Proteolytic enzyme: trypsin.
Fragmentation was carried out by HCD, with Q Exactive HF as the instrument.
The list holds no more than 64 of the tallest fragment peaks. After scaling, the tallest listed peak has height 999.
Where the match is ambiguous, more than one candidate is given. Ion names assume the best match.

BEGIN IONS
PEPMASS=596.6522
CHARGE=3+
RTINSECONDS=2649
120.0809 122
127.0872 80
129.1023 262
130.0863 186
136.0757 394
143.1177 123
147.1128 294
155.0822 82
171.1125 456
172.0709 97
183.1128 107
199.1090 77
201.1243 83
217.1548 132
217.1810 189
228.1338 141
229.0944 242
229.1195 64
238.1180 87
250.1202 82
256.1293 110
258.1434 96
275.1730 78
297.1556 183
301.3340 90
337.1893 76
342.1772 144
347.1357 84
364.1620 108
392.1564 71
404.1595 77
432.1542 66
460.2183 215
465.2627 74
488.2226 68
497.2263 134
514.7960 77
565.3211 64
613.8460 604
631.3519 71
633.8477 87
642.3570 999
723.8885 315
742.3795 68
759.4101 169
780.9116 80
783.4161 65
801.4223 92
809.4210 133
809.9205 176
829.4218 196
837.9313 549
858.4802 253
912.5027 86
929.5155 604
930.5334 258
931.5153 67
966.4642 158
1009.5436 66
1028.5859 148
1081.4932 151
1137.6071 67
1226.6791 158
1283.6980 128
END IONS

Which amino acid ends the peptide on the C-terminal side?
Lysine, written K.

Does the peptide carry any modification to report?
The answer is no.

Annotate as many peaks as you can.
127.0872 internal GP-CO, 129.1023 y1-H2O, 130.0863 y1-NH3, 136.0757 imm Y, 143.1177 a2, 147.1128 y1, 155.0822 internal GP, 171.1125 b2, 172.0709 internal GN, 183.1128 internal TV-H2O, 199.1090 internal PT, 201.1243 internal TV, 228.1338 b3, 229.0944 internal GGN, 238.1180 internal GPT-H2O, 256.1293 internal GPT, 258.1434 y2-NH3, 275.1730 y2, 342.1772 b4, 392.1564 internal GGNY, 465.2627 y8^2, 514.7960 y9^2, 565.3211 y10^2, 613.8460 y11^2, 631.3519 y5, 633.8477 y12-NH3^2, 642.3570 y12^2, 723.8885 y13^2, 742.3795 y6-NH3, 759.4101 y6, 780.9116 y14^2, 809.4210 y15^2, 809.9205 y15^2+i, 829.4218 y16-NH3^2, 837.9313 y16^2, 858.4802 y7, 929.5155 y8, 1028.5859 y9, 1226.6791 y11, 1283.6980 y12

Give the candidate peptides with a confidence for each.
LGGNYGPTVAVQREAQK
Est. probability: 99%